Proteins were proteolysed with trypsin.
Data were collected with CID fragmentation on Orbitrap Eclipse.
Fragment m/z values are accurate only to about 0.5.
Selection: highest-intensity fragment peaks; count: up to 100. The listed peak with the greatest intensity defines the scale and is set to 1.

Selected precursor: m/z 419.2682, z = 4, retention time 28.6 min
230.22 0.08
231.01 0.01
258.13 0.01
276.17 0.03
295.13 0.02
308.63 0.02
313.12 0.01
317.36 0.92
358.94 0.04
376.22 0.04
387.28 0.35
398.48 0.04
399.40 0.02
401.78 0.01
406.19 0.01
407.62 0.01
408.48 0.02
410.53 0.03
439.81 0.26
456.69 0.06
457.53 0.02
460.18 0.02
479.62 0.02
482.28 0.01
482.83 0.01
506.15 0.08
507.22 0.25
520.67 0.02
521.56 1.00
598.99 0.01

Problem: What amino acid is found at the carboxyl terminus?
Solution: Lysine (K)

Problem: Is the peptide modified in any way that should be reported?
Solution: Yes; a TMT 6/10/11-plex tag on the N-terminus, a TMT 6/10/11-plex tag on K2 and a TMT 6/10/11-plex tag on K8.

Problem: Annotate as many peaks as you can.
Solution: 376.22 y1; 317.36 y3^2; 521.56 b5^2

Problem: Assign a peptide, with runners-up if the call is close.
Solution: (+229.16)-EK(+229.16)PVETRK(+229.16) (confident, 98%)

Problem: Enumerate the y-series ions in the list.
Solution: y1 and y3.

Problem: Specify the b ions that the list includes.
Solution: b5.

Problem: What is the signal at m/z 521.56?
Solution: m/z 521.56 is labelled b5^2, which refers to the first 5 residues (EKPVE), charge 2+.